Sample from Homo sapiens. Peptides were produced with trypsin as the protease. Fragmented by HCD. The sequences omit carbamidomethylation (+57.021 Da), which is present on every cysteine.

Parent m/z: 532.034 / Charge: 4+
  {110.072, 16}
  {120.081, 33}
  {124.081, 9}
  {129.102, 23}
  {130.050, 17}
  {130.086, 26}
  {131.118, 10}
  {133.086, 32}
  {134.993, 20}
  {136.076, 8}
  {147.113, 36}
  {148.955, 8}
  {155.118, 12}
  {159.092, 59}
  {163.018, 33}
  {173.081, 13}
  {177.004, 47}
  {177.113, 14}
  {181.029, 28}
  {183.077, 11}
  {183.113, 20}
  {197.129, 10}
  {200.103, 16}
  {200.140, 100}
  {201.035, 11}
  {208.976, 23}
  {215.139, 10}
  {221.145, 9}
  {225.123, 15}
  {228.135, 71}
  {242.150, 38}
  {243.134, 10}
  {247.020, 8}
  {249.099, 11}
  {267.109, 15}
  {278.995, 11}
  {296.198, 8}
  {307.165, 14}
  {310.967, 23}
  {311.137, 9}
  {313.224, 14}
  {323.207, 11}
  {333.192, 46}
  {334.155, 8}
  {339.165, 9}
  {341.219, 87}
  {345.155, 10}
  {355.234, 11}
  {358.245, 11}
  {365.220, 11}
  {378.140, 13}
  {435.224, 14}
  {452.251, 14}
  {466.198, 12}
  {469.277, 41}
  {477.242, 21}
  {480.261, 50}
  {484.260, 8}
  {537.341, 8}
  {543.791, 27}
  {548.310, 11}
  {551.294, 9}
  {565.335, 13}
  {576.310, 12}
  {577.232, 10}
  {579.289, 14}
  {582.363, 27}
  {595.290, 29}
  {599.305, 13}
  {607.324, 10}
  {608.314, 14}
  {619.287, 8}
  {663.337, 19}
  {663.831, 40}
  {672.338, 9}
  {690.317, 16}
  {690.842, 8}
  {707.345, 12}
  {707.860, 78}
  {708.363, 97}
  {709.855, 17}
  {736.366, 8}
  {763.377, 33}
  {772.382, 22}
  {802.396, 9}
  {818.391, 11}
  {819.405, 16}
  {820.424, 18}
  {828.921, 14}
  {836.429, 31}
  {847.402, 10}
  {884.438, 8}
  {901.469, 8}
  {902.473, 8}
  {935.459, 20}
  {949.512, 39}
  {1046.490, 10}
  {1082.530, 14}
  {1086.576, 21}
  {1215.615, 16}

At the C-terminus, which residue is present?
Lysine (K).

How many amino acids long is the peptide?
The peptide has 17 residues.

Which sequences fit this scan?
NLLQLEAQEHLQLDFWK
P(correct): 99%
Competing matches: none

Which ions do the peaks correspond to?
| m/z | ion |
|---|---|
| 147.113 | y1 |
| 333.192 | y2 |
| 480.261 | y3 |
| 595.290 | y4 |
| 836.429 | y6 |
| 949.512 | y7 |
| 1086.576 | y8 |
| 543.791 | y8²⁺ |
| 1215.615 | y9 |
| 608.314 | y9²⁺ |
| 672.338 | y10²⁺ |
| 707.860 | y11²⁺ |
| 772.382 | y12²⁺ |
| 828.921 | y13²⁺ |
| 228.135 | b2 |
| 341.219 | b3 |
| 469.277 | b4 |
| 582.363 | b5 |
| 129.102 | y1-H2O |
| 130.086 | y1-NH3 |
| 819.405 | y6-NH3 |
| 599.305 | y9-H2O²⁺ |
| 663.337 | y10-H2O²⁺ |
| 663.831 | y10-NH3²⁺ |
| 763.377 | y12-H2O²⁺ |
| 884.438 | y14-NH3²⁺ |
| 323.207 | b3-H2O |
| 452.251 | b4-NH3 |
| 565.335 | b5-NH3 |
| 200.140 | a2 |
| 313.224 | a3 |
| 200.103 | int(AQ) |
| 215.139 | int(LE-CO) |
| 225.123 | int(LE-H2O) |
| 242.150 | int(LQ) |
| 243.134 | int(LE) |
| 249.099 | int(EH-H2O) |
| 267.109 | int(EH) |
| 334.155 | int(FW) |
| 355.234 | int(LLQ) |
| 110.072 | Imm-H |
| 120.081 | Imm-F |
| 159.092 | Imm-W |
| 708.363 | y11²⁺ isotope |

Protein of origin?
Carboxypeptidase A2 (CPA2, P48052), residues 40 to 56.

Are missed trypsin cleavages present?
Count: 0.